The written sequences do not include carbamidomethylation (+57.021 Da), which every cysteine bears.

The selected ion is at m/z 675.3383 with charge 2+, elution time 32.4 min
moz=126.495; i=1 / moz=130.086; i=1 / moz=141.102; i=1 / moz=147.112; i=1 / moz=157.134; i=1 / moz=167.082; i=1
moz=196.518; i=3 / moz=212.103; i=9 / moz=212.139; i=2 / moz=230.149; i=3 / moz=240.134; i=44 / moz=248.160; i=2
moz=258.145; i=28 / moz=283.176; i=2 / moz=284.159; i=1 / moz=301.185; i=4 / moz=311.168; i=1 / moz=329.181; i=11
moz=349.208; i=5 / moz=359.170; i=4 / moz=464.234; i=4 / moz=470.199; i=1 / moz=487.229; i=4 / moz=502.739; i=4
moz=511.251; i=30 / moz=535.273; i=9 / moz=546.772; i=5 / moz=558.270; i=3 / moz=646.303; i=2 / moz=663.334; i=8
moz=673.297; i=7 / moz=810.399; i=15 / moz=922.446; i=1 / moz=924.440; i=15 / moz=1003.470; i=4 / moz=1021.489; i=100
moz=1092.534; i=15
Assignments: 147.112 y1 | 248.160 y2 | 349.208 y3 | 464.234 y4 | 535.273 y5 | 663.334 y6 | 810.399 y7 | 924.440 y8 | 1021.489 y9 | 511.251 y9++ | 1092.534 y10 | 546.772 y10++ | 258.145 b3 | 329.181 b4 | 130.086 y1-NH3 | 646.303 y6-NH3 | 502.739 y9-NH3++ | 240.134 b3-H2O | 311.168 b4-H2O | 230.149 a3 | 301.185 a4 | 212.103 int. PN | 359.170 int. PNF | 487.229 int. PNFQ | 558.270 int. PNFQA | 673.297 int. PNFQAD
First choice: GSIAPNFQADTTK (almost certain, 99%)
Modified residues: none
Formula: C58H92N16O21
Precursor error: -0.2 ppm
Explained intensity: 95%
Cleavages seen: 10 of 12
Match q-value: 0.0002
Protein match: Thioredoxin domain-containing protein (SMACR_07435, A0A8S8ZLW2)
Protein's organism: Sordaria macrospora
Precursor neutral mass: 1348.662 Da
Termini: one end was not made by the enzyme
Stretches of unproven order: G1-I3

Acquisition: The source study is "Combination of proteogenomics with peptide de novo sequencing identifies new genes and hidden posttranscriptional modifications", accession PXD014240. The material is from Sordaria macrospora. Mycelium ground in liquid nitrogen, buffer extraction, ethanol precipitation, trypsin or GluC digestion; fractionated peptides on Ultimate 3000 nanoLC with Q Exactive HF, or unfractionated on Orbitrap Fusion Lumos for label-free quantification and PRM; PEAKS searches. Sample details: strain: R19027 (wild type); genotype: wild type; genome: PRJNA391581; material: mycelium; time: 7 days; medium: BMM liquid medium; method: trypsin digestion, pH 8. The sample was digested using trypsin.